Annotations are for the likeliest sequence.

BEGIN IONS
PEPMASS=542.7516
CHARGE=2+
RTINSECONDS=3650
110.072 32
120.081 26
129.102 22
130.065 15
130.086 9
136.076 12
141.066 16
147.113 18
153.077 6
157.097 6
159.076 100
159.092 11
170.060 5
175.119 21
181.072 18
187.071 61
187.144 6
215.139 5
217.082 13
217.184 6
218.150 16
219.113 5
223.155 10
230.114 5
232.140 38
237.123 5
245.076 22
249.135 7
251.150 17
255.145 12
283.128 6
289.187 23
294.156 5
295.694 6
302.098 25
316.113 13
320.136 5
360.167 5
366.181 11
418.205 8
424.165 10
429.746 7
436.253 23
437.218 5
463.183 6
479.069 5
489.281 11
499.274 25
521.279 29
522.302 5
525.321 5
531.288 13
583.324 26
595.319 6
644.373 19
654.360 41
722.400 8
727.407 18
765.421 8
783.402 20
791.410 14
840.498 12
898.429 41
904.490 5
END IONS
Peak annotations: 159.076 a2; 187.071 b2; 898.429 y8; 654.360 y6; 583.324 y5; 120.081 Imm-F; 302.098 b3; 289.187 y3; 436.253 y4; 129.102 y1-H2O; 245.076 internal-DE; 783.402 y7; 147.113 y1; 218.150 y2; 217.082 internal-DE-CO; 316.113 internal-ADE; 366.181 internal-AFF; 130.086 y1-NH3; 463.183 internal-DEAF; 437.218 internal-AFFA; 219.113 internal-AF
Proposed peptides:
1) DADEAFFAAK, probability 99%
Modifications: none | Monoisotopic mass: 1083.4873 Da | Error: +1.3 ppm | Explained intensity: 52% | Cleavages seen: 8 of 9 | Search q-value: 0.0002 | Order not shown by the fragments: D1-A2

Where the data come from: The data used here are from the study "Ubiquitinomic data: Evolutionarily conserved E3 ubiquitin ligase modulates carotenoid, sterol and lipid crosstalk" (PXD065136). The sample under study is from Phaffia rhodozyma. Experimental condition: strain: CBS 6938; genotype: wild type; material: cells; time: 12 h culture; extract: K-ε-GG ubiquitin remnant peptide enrichment. Digestion enzyme: trypsin. The mass spectrometer used was Q Exactive HF-X, with HCD as the fragmentation method.